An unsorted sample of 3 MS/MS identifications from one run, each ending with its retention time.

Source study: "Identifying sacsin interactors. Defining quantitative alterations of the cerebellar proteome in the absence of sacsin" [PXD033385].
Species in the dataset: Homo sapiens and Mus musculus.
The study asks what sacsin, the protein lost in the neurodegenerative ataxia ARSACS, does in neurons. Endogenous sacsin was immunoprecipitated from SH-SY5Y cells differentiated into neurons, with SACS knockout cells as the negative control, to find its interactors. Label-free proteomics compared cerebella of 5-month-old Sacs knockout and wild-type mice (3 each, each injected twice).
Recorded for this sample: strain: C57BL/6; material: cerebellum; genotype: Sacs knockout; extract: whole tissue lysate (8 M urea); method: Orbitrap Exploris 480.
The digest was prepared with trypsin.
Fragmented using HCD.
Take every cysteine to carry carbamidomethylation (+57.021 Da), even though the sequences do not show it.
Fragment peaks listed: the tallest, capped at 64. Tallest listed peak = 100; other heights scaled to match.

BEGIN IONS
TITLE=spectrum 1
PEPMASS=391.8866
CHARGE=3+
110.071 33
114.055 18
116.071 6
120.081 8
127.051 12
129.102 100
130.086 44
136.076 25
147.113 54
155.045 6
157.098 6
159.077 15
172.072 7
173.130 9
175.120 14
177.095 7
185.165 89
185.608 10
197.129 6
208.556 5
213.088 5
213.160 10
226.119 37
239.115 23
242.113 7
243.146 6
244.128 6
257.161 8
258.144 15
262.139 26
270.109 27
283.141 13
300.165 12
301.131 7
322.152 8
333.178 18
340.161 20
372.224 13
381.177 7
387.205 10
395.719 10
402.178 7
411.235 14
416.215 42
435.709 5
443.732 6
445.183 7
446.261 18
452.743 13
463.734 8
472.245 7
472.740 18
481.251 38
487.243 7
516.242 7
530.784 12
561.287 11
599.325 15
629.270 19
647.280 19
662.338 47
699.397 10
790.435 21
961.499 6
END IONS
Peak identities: y1-H2O = 129.10; y1-NH3 = 130.09; y1 = 147.11; int(VG) = 157.10; int(GN) = 172.07; a2 = 185.17; b2 = 213.16; int(NK) = 243.15; y2-H2O = 244.13; y2 = 262.14; int(GNK) = 300.17; y3 = 333.18; y7-NH3²⁺ = 387.21; y7²⁺ = 395.72; y8-H2O²⁺ = 443.73; y4 = 446.26; y8²⁺ = 452.74; y9-H2O²⁺ = 472.25; y9-NH3²⁺ = 472.74; y9²⁺ = 481.25; y10²⁺ = 530.78; y5 = 561.29; y6 = 662.34; y7 = 790.44; y9 = 961.50
Best candidate: LVGNKTDLADK
Confidence: 99%
RT (min): 14.5

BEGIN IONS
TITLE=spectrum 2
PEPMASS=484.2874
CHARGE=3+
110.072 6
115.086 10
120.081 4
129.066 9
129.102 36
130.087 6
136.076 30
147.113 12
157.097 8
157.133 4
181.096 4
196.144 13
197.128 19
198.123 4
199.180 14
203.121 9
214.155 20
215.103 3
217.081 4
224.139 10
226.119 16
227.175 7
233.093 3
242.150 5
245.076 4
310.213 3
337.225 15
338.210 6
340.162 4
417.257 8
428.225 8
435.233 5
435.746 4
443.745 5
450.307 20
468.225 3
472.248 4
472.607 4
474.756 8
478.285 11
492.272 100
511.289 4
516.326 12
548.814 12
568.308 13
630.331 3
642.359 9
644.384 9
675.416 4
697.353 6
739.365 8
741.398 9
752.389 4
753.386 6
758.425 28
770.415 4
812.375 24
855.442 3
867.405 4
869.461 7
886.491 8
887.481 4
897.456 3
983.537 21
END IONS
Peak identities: y1-H2O = 129.10; y1-NH3 = 130.09; y1 = 147.11; int(PQ-CO) = 198.12; int(II-CO) = 199.18; a2 = 214.16; b2-H2O = 224.14; int(PQ) = 226.12; int(II) = 227.18; b2 = 242.15; b3-H2O = 337.23; b3-NH3 = 338.21; int(PQN) = 340.16; y3 = 417.26; y7-NH3²⁺ = 435.23; y7²⁺ = 443.75; b4-H2O = 450.31; prec-H2O³⁺ = 478.29; y8²⁺ = 492.27; y4 = 516.33; y9²⁺ = 548.81; y5 = 644.38; b6-H2O = 675.42; y6-NH3 = 741.40; y6 = 758.43; y7-NH3 = 869.46; y7 = 886.49; y8 = 983.54
Best candidate: QIIIPQNQVNRK
Confidence: 99%
RT (min): 23.5

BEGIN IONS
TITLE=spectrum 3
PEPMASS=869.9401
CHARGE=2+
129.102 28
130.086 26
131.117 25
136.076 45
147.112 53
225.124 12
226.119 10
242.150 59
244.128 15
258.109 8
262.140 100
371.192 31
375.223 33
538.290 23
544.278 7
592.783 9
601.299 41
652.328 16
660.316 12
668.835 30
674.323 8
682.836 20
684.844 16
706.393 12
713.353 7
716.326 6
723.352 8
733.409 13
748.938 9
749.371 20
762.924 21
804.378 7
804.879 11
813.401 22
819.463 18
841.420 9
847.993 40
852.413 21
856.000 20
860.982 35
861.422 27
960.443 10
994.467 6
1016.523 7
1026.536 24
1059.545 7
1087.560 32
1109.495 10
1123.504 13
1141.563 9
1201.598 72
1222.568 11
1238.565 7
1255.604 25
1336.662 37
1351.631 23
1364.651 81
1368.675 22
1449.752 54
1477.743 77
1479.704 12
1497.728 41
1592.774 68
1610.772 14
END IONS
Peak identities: y1-H2O = 129.10; y1-NH3 = 130.09; imm(Y) = 136.08; y1 = 147.11; b2-NH3 = 225.12; b2 = 242.15; y2-H2O = 244.13; int(QE) = 258.11; y2 = 262.14; b3 = 371.19; y3 = 375.22; y4 = 538.29; b9²⁺ = 544.28; b10-NH3²⁺ = 592.78; b10²⁺ = 601.30; y5 = 652.33; b11-NH3²⁺ = 674.32; b11²⁺ = 682.84; y11²⁺ = 684.84; b6 = 713.35; y12²⁺ = 749.37; y13-NH3²⁺ = 804.88; y13²⁺ = 813.40; b7-NH3 = 852.41; prec-NH3²⁺ = 861.42; b8 = 1016.52; y8 = 1026.54; b9 = 1087.56; y9 = 1141.56; b10 = 1201.60; y10-NH3 = 1238.57; y10 = 1255.60; a11 = 1336.66; b11 = 1364.65; y11 = 1368.68; a12 = 1449.75; b12 = 1477.74; y12-H2O = 1479.70; y12 = 1497.73; b13 = 1592.77
Best candidate: LQELNDRFANYIDK
Confidence: 99%
RT (min): 57.3